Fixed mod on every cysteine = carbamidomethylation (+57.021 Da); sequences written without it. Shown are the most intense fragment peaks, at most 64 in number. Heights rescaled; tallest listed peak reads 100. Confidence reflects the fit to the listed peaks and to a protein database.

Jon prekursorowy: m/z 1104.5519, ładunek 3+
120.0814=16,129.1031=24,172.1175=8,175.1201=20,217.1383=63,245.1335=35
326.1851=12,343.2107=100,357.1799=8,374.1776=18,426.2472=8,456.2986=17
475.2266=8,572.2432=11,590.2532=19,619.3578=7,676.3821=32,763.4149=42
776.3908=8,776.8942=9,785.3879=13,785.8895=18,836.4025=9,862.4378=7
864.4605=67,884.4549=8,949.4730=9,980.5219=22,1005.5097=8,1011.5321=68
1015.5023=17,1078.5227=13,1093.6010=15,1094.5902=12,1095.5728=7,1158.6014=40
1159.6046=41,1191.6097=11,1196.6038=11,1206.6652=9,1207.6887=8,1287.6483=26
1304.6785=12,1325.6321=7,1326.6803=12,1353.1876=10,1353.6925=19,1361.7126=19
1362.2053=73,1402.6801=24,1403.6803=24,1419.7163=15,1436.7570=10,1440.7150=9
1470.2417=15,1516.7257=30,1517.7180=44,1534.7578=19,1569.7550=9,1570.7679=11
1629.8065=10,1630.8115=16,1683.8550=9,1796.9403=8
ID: MLQ[Deamidated]TDPTARPTINELLNDEFFTSGYIPAR, secure
Modifications: deamidation on Q3
Molecular formula: C147H227N37O48S
Calculated monoisotopic mass: 3310.6180 Da
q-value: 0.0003
Organism: Homo sapiens
Peak identities: 175.1201 [y(1) +R]; 343.2107 [y(3) +PA]; 456.2986 [y(4) +I]; 619.3578 [y(5) +Y]; 676.3821 [y(6) +G]; 763.4149 [y(7) +S]; 864.4605 [y(8) +T]; 1011.5321 [y(9) +F]; 1158.6014 [y(10) +F]; 1287.6483 [y(11) +E]; 1402.6801 [y(12) +D]; 1516.7257 [y(13) +N]; 1629.8065 [y(14) +L]; 1361.7126 [y(24)(2+)]; 245.1335 [b(2) +ML]; 374.1776 [b(3) +Q[Deamidated]]; 475.2266 [b(4) +T]; 590.2532 [b(5) +D]; 1015.5023 [b(9)]; 1326.6803 [b(12) +PTI]; 1440.7150 [b(13) +N]; 1569.7550 [b(14) +E]; 785.3879 [b(14)(2+)]; 326.1851 [y(3)-NH3]; 1304.6785 [y(23)-NH3(2+)]; 1353.1876 [y(24)-NH3(2+)]; 572.2432 [b(5)-H2O]; 776.3908 [b(14)-H2O(2+)]; 217.1383 [a(2)]; 357.1799 [int(INE)]; 426.2472 [int(PTAR)]; 120.0814 [imm(F)]; 776.8942 [b(14)-H2O(2+) isotope]; 785.8895 [b(14)(2+) isotope]; 1159.6046 [y(10) isotope]; 1353.6925 [y(24)-NH3(2+) isotope]; 1403.6803 [y(12) isotope]; 1517.7180 [y(13) isotope]; 1570.7679 [b(14) isotope]; 1630.8115 [y(14) isotope]

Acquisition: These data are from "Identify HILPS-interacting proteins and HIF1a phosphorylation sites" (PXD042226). The sample analysed here came from Homo sapiens. Sample details: material: RNA pull-down eluate; treatment: bait: biotinylated sense HILPS RNA. Digestion enzyme: trypsin. Fragment spectra were generated by HCD and measured on Q Exactive.